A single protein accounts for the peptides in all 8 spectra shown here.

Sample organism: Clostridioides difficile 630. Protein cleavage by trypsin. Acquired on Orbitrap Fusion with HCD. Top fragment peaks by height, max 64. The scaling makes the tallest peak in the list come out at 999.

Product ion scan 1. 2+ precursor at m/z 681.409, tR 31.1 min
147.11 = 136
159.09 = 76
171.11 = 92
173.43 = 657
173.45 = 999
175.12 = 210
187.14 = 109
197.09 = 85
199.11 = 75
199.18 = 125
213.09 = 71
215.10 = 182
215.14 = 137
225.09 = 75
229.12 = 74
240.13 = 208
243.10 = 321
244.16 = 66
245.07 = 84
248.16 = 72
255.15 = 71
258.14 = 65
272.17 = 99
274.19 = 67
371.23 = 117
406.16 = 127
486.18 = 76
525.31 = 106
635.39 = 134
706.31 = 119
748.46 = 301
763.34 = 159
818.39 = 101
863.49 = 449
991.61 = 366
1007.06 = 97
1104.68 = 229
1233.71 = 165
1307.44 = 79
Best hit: KEIKDLLAYLR [99%]
Fragment ions: 863.49: y7+, 748.46: y6+, 1104.68: y9+, 175.12: y1+, 240.13: b2-H2O+, 1233.71: y10+, 635.39: y5+, 371.23: b3+, 258.14: b2+

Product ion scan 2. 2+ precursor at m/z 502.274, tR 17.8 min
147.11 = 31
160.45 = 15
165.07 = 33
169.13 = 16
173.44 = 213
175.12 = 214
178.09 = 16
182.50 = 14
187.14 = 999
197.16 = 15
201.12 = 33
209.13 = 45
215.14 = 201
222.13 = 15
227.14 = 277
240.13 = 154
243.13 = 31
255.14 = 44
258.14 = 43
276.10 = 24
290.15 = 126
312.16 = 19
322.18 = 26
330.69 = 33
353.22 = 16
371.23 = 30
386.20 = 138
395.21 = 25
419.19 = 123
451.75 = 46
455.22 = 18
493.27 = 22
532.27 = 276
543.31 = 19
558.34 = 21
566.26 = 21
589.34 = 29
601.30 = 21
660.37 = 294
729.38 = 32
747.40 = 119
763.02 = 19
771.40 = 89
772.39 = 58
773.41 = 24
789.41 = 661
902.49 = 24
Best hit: TIEKIEDR [99%]
Fragment ions: 187.14: a2+, 789.41: y6+, 660.37: y5+, 532.27: y4+, 175.12: y1+, 215.14: b2+, 240.13: internal EK-H2O, 386.20: y6-H2O++, 290.15: y2+, 419.19: y3+, 771.40: y6-H2O+, 772.39: y6-NH3+, 451.75: y7++, 258.14: internal EK, 330.69: y5++, 243.13: internal IE, 371.23: internal IEK, 322.18: y5-NH3++, 395.21: y6++, 902.49: y7+, 493.27: precursor-H2O++, 353.22: internal IEK-H2O

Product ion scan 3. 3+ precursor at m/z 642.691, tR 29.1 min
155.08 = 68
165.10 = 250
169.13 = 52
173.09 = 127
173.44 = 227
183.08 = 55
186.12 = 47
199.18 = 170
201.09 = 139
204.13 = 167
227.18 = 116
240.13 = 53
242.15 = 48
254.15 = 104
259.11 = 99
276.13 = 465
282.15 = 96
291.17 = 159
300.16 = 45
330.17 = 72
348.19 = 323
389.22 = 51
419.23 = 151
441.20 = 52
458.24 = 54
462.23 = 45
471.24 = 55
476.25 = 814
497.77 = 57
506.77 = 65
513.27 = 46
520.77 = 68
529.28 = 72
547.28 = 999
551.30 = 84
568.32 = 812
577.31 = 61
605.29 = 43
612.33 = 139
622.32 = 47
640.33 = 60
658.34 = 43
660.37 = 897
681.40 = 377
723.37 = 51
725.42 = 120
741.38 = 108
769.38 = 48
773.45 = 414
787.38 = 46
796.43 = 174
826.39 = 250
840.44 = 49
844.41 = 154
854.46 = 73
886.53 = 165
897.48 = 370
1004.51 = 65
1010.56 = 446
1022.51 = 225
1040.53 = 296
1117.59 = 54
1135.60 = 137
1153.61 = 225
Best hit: EAVEKTEGPVLILAGAGSGK [99%]
Fragment ions: 547.28: y7+, 660.37: y8+, 476.25: y6+, 773.45: y9+, 348.19: y4+, 1040.53: b10+, 826.39: b8-H2O+, 1153.61: b11+, 1022.51: b10-H2O+, 199.18: internal LI-CO, 204.13: y2+, 886.53: y10+, 291.17: y3+, 844.41: b8+, 419.23: y5+, 201.09: b2+, 1135.60: b11-H2O+, 173.09: a2+, 227.18: internal LI, 254.15: internal GPV, 282.15: b3-H2O+, 330.17: y4-H2O+, 520.77: b10++, 155.08: internal GP, 577.31: b11++, 640.33: b6-H2O+, 183.08: b2-H2O+, 458.24: y6-H2O+, 769.38: b7-H2O+, 242.15: internal LAG, 186.12: y2-H2O+, 787.38: b7+, 462.23: b9-H2O++, 300.16: b3+, 658.34: b6+
Further peaks fit a co-eluting peptide: FQLTDIPPAQR, charge 2, m/z 643.35; its peaks: 276.13: b2+, 389.22: b3+, 568.32: y5+, 605.29: b5+, 681.40: y6+, 796.43: y7+, 897.48: y8+, 1010.56: y9+

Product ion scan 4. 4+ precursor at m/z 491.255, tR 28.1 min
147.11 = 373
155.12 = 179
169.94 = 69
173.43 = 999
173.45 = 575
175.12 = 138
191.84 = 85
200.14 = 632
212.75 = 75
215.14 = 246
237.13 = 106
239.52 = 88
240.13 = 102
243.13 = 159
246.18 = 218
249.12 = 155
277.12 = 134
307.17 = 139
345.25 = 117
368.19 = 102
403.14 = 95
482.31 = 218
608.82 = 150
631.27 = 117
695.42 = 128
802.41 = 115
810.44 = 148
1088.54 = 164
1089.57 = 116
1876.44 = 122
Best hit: NILEFEKDYDNVHVVK [99%]
Fragment ions: 200.14: a2+, 147.11: y1+, 482.31: y4+, 246.18: y2+, 1088.54: y9+, 608.82: y10++, 810.44: y7+, 695.42: y6+, 345.25: y3+

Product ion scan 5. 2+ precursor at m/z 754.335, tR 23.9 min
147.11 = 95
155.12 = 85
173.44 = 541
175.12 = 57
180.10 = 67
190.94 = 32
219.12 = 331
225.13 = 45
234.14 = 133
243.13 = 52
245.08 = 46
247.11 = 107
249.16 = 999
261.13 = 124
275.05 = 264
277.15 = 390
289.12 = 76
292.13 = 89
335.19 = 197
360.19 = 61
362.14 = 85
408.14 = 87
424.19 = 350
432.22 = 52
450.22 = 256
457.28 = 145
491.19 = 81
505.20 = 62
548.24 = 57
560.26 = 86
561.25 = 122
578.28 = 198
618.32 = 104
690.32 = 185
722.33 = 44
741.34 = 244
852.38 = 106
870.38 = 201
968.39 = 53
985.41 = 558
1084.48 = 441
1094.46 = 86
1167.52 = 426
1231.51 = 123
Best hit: YIM(+15.99)VDEYQDTSK [99%]
Fragment ions: 249.16: a2+, 985.41: y8+, 1084.48: y9+, 1167.52: y10-CH4SO+, 277.15: b2+, 424.19: b3+, 219.12: internal M(+15.99)V-CO, 450.22: y4+, 741.34: y6+, 870.38: y7+, 578.28: y5+, 335.19: y3+, 234.14: y2+, 261.13: internal IM(+15.99), 1231.51: y10+, 561.25: y5-NH3+, 247.11: internal M(+15.99)V, 852.38: y7-H2O+, 147.11: y1+, 292.13: internal YQ, 408.14: internal DEY, 560.26: y5-H2O+, 362.14: internal M(+15.99)VD, 360.19: b3-CH4SO+, 968.39: y8-NH3+, 245.08: internal DE, 722.33: precursor-CH4SO++

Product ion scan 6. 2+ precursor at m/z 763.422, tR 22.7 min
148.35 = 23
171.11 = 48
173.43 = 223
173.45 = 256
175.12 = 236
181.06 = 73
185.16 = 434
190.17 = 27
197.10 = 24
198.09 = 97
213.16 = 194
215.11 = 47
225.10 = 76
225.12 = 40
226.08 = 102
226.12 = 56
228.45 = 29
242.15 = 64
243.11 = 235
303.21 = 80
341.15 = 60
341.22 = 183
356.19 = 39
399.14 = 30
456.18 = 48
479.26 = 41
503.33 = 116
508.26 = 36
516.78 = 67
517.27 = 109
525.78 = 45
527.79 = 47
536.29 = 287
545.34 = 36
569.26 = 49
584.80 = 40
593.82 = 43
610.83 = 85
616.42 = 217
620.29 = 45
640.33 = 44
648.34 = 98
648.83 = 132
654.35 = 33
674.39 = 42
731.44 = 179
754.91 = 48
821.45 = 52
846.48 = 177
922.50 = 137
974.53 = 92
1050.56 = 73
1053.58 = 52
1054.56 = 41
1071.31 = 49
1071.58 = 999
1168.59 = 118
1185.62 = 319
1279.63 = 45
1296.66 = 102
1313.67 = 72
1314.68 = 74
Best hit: VIQNPQDDISIKR [99%]
Fragment ions: 1071.58: y9+, 185.16: a2+, 1185.62: y10+, 536.29: y9++, 175.12: y1+, 243.11: internal QN, 616.42: y5+, 213.16: b2+, 341.22: b3+, 731.44: y6+, 846.48: y7+, 648.83: y11-NH3++, 1168.59: y10-NH3+, 503.33: y4+, 1296.66: y11-NH3+, 648.34: y11-H2O++, 974.53: y8+, 303.21: y2+, 1314.68: y11+ iso1, 1313.67: y11+, 242.15: internal IQ, 341.15: internal PQD, 226.12: internal PQ, 1053.58: y9-H2O+, 754.91: precursor-NH3++, 215.11: internal QN-CO, 479.26: y8-NH3++, 1054.56: y9-NH3+, 584.80: y10-NH3++, 356.19: internal IQN

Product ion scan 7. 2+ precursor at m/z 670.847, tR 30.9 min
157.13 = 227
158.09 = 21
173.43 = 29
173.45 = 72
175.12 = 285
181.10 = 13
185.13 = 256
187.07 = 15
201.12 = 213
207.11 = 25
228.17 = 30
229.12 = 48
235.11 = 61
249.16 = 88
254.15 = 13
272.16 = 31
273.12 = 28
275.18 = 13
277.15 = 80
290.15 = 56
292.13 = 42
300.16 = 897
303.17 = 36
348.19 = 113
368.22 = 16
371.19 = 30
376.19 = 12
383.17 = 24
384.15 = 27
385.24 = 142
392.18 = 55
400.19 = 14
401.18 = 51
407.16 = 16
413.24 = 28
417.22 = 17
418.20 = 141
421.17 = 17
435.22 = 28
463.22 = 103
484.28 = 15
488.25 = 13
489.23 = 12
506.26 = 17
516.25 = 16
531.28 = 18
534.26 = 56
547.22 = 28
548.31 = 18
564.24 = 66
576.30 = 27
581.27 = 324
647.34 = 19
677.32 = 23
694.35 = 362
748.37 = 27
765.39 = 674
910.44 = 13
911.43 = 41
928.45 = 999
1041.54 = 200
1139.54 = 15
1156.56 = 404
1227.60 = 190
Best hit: IADIYALYQDR [99%]
Fragment ions: 928.45: y7+, 300.16: b3+, 765.39: y6+, 1156.56: y9+, 694.35: y5+, 581.27: y4+, 175.12: y1+, 185.13: b2+, 157.13: a2+, 201.12: internal DI-CO, 1041.54: y8+, 1227.60: y10+, 385.24: a4+, 418.20: y3+, 348.19: internal IYA, 463.22: internal ADIY, 249.16: internal IY-CO, 277.15: internal IY, 564.24: y4-NH3+, 235.11: internal YA, 290.15: y2+, 392.18: internal DIY, 401.18: y3-NH3+, 229.12: internal DI, 292.13: internal YQ, 911.43: y7-NH3+, 272.16: a3+, 413.24: b4+, 273.12: y2-NH3+, 576.30: b5+, 748.37: y6-NH3+, 207.11: internal YA-CO, 677.32: y5-NH3+, 158.09: y1-NH3+, 647.34: b6+, 548.31: a5+, 407.16: internal YQD, 187.07: internal AD, 1139.54: y9-NH3+, 400.19: y3-H2O+, 910.44: y7-H2O+

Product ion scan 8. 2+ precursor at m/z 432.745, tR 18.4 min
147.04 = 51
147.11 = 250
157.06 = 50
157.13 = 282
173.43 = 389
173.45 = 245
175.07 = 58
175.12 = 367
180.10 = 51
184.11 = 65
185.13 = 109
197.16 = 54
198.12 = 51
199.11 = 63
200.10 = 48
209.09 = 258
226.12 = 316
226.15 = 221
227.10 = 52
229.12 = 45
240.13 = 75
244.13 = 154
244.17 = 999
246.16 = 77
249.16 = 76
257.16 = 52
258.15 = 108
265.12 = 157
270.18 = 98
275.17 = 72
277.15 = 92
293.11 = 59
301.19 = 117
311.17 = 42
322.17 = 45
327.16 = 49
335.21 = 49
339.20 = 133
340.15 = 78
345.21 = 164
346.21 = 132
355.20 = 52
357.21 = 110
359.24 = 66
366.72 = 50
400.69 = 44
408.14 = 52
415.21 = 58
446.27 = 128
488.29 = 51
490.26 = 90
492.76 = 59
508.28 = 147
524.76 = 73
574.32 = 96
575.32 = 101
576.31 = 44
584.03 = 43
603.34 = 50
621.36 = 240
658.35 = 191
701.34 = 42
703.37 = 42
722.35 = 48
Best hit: DKLYTPK [98%]
Fragment ions: 244.17: y2+, 226.12: b2-H2O+, 147.11: y1+, 621.36: y5+, 226.15: y2-H2O+, 345.21: y3+, 244.13: b2+, 508.28: y4+, 339.20: b3-H2O+, 357.21: b3+, 490.26: y4-H2O+, 227.10: b2-NH3+, 603.34: y5-H2O+, 366.72: y6-NH3++, 701.34: b6-NH3+

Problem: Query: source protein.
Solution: ATP-dependent DNA helicase PcrA (pcrA, Q18D66).

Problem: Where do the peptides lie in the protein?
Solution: EAVEKTEGPVLILAGAGSGK (12-31), DKLYTPK (147-153), IADIYALYQDR (168-178), YIMVDEYQDTSK (214-225), NILEFEKDYDNVHVVK (261-276), KEIKDLLAYLR (385-395), VIQNPQDDISIKR (396-408), TIEKIEDR (421-428).

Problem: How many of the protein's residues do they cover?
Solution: The peptides include 98 of the 754 residues of the protein (13%).